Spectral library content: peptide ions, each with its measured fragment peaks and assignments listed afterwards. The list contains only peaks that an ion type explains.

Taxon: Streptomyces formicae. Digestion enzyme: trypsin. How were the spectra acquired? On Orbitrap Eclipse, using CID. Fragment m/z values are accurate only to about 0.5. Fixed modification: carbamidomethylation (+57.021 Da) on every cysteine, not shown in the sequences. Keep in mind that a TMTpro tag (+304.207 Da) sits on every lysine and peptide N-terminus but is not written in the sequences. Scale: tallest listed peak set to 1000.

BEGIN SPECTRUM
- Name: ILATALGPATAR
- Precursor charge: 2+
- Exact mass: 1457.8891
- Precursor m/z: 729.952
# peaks
390.29 : 194 [a1]
418.30 : 556 [b1 or y4]
515.31 : 92 [y5]
531.37 : 298 [b2]
572.32 : 187 [y6]
602.36 : 233 [b3]
703.47 : 225 [b4]
720.85 : 364 [parent-H2O 2+]
756.38 : 174 [y8]
774.53 : 226 [b5]
857.49 : 256 [y9]
887.50 : 197 [b6]
928.56 : 347 [y10]
929.48 : 102 [y10 iso1]
944.62 : 233 [b7]
1041.57 : 1000 [y11]
END SPECTRUM
Confidence: 0.99